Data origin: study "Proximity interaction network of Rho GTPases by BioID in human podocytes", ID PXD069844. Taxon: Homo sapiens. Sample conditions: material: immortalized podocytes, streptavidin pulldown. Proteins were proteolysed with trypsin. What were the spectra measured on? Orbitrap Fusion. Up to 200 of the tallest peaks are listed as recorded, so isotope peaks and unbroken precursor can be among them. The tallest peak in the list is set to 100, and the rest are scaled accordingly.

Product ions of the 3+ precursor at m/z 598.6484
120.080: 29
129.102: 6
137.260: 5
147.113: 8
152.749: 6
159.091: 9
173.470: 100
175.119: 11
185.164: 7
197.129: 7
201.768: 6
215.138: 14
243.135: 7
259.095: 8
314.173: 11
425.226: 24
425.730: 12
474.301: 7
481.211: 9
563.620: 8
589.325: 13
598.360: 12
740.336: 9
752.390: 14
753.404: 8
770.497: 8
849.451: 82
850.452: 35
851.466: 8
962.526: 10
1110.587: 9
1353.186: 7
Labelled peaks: y1 at 175.119, y3 at 474.301, y4 at 589.325, y5 at 752.390, y6 at 849.451, y6++ at 425.226, y7 at 962.526, b2 at 259.095, int(EL-CO) at 215.138, int(EL) at 243.135, int(LEA) at 314.173, Imm-F at 120.080, y6++ 13C at 425.730, y6 13C at 850.452
Best hit: EELEALFLPYDLK[+58.0055]R - likely, 75%; else something else - unlikely, 25%
Observed mass: 1792.923 Da